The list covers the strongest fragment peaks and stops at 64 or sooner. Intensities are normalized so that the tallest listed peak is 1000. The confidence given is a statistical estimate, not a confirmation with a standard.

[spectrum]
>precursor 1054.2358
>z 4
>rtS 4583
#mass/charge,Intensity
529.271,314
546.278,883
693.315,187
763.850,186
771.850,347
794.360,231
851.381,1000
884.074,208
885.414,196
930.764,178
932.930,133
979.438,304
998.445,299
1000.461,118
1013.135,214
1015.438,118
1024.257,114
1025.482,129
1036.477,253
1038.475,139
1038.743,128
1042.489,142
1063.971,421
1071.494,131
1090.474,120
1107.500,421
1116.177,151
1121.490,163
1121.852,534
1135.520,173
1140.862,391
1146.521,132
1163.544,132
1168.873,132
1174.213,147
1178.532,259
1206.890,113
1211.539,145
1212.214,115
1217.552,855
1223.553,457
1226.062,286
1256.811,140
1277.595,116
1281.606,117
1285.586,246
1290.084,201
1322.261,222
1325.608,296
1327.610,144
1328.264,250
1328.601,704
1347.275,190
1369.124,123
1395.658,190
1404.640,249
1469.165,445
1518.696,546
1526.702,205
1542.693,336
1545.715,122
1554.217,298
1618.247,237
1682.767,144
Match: DRVSAPPGSSAQQNM(+15.99)PPQMMGGPIQASAEVAQQGTM(+15.99)WQGR 0.75 or DRVSAPPGSSAQQNMPPQM(+15.99)MGGPIQASAEVAQQGTM(+15.99)WQGR 0.15 or DRVSAPPGSSAQQNMPPQMM(+15.99)GGPIQASAEVAQQGTM(+15.99)WQGR 0.05
Source protein: AT-rich interactive domain-containing protein 1A (Arid1a, A2BH40)
Protein positions: 1463-1502
Taxon: Mus musculus
Neutral mass: 4212.914 Da
Ion assignments, taking the likeliest candidate: 529.271 [b(5)], 546.278 [y(4)], 693.315 [y(5)], 771.850 [b(15)++], 794.360 [y(6)], 851.381 [y(7)], 932.930 [b(18)++], 979.438 [y(8)], 998.445 [b(19)++], 1025.482 [y(39)++++], 1063.971 [b(20)++], 1090.474 [y(9)-NH3], 1107.500 [y(9)], 1178.532 [y(10)], 1217.552 [b(24)-NH3++], 1226.062 [b(24)++], 1277.595 [y(11)], 1281.606 [b(13)], 1290.084 [b(25)++], 1325.608 [b(26)++], 1327.610 [y(25)-H2O++], 1369.124 [b(27)++], 1395.658 [b(14)], 1404.640 [b(28)++], 1469.165 [b(29)++], 1518.696 [b(30)++], 1542.693 [b(15)], 1545.715 [b(31)-NH3++], 1554.217 [b(31)++], 1618.247 [b(32)++]

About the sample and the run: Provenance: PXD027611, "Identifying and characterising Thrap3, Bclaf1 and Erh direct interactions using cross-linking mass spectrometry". Sample from Mus musculus. Sample conditions: strain: mouse embryonic stem cells; material: nuclear extract; treatment: DSSO cross-linking; extract: anti-ARID1A immunoprecipitation, high-pH reversed-phase fractionated. Protease: trypsin. MS2 spectra: CID, acquired on Orbitrap Fusion Lumos.